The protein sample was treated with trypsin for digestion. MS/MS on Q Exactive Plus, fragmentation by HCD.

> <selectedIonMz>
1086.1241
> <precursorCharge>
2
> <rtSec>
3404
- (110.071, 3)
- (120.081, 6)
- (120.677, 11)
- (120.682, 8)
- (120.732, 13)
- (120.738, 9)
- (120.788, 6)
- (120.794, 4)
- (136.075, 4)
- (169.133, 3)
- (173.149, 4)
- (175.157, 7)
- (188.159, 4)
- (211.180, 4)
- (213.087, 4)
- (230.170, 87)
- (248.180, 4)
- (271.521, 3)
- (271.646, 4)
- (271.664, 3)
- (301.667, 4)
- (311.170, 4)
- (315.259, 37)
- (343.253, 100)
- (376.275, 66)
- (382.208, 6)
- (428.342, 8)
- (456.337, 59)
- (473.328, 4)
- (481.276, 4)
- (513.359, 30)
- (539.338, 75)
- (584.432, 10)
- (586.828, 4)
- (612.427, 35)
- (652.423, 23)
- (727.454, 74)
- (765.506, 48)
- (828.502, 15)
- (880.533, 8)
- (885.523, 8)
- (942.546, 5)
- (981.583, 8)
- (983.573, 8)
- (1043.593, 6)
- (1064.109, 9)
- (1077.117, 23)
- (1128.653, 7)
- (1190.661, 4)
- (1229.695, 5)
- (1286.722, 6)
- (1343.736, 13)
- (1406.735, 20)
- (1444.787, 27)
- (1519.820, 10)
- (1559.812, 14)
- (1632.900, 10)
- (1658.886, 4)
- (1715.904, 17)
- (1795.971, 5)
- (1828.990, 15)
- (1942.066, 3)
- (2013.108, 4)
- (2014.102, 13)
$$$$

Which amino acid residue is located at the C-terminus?
The residue is lysine (K).

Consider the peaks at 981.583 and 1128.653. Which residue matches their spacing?
It works out to 147.070, which fits phenylalanine (F) (residue mass 147.068).

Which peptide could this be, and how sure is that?
[TMT6plex]-IIGVDTGGTFTDLIYK[TMT6plex]
Assignment confidence: 0.99
Other possibilities: none close

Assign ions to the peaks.
  120.081 immonium F
  136.075 immonium Y
  230.170 tag ion
  315.259 a1
  343.253 b1
  376.275 y1
  428.342 a2
  456.337 b2
  513.359 b3
  539.338 y2
  584.432 a4
  612.427 b4
  652.423 y3
  727.454 b5
  765.506 y4
  828.502 b6
  880.533 y5
  885.523 b7
  942.546 b8
  981.583 y6
  1043.593 b9
  1077.117 precursor-H2O²⁺
  1128.653 y7
  1190.661 b10
  1229.695 y8
  1286.722 y9
  1343.736 y10
  1406.735 b12
  1444.787 y11
  1519.820 b13
  1559.812 y12
  1632.900 b14
  1658.886 y13
  1715.904 y14
  1795.971 b15
  1828.990 y15

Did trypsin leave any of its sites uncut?
It has none.

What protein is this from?
Hydantoinase/oxoprolinase family protein (E8L03_14585, A0ABX6NHG3), residues 3 to 18; it is shared, with other genes numbering 1.

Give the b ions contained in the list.
b1, b2, b3, b4, b5, b6, b7, b8, b9, b10, b12, b13, b14 and b15.

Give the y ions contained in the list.
y1, y2, y3, y4, y5, y6, y7, y8, y9, y10, y11, y12, y13, y14 and y15.